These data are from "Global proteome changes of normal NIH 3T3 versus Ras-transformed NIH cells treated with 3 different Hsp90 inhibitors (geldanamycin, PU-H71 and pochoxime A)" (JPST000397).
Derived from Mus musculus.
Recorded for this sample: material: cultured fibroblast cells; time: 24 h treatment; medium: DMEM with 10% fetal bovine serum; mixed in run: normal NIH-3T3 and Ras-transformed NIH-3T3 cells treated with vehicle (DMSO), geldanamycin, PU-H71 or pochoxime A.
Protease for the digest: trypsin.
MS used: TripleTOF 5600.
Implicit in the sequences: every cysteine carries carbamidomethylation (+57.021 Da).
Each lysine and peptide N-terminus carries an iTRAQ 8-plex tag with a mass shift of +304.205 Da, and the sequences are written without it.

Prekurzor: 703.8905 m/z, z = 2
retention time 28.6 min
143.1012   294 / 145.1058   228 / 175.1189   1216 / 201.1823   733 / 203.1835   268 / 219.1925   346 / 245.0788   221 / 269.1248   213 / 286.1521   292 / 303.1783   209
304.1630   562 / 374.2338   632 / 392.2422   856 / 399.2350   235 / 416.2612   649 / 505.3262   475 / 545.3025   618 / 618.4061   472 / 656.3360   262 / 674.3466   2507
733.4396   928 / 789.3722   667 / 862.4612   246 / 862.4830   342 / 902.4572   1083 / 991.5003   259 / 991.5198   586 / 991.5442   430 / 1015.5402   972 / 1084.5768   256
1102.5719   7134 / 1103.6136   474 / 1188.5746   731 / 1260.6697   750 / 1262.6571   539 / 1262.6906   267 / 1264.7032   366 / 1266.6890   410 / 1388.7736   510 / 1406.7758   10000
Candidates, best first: {"SILDEELQR": "near certain, 99%"}
Calculated monoisotopic mass: 1405.7720 Da; Precursor error: -3.9 ppm; Intensity explained: 59%; Bonds covered: 8 of 8
Annotation: y1 at 175.12 | y2-NH3 at 286.15 | y2 at 303.18 | b1 at 392.24 | y3-NH3 at 399.24 | y3 at 416.26 | b2 at 505.33 | y4 at 545.30 | b3 at 618.41 | y5-H2O at 656.34 | y5 at 674.35 | b4 at 733.44 | y6 at 789.37 | b5 at 862.48 | y7 at 902.46 | b6 at 991.52 | y8 at 1015.54 | precursor at 1406.78